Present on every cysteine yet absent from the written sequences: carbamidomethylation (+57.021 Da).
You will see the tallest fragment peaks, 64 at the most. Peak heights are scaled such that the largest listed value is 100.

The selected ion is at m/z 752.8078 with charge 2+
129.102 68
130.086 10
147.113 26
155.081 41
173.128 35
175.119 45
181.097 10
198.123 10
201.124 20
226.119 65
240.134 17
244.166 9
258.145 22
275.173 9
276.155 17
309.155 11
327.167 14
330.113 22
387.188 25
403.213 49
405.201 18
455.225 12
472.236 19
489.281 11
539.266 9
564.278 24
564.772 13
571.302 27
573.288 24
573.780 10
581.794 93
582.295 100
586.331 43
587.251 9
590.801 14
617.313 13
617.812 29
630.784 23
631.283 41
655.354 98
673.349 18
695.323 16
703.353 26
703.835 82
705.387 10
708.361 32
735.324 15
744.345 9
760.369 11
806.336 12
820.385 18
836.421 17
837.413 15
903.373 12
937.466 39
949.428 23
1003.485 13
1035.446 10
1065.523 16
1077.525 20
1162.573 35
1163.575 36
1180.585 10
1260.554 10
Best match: S[Phospho]MEKENMAVEEK
ID confidence: probable, 90%
Formula: C57H98N15O26PS2
Intensity explained: 18%
Cleavages seen: 6 of 11
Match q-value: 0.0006
Species: Mus musculus
Precursor neutral mass: 1503.601 Da
Peaks accounted for: 129.102 = y(1)-H2O, 130.086 = y(1)-NH3, 147.113 = y(1), 258.145 = y(2)-H2O, 276.155 = y(2), 330.113 = b(3)-H3PO4, 387.188 = y(3)-H2O, 405.201 = y(3), 539.266 = y(9)^2+, 587.251 = b(5)-H3PO4, 820.385 = y(7), 903.373 = b(8)-H3PO4, 949.428 = y(8), 1077.525 = y(9)

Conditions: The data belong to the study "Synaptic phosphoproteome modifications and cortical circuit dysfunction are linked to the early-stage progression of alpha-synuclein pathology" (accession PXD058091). This one is from Mus musculus. Proteins were subjected to digestion with trypsin. Tandem mass spectra were obtained on Orbitrap Fusion Lumos by means of HCD fragmentation.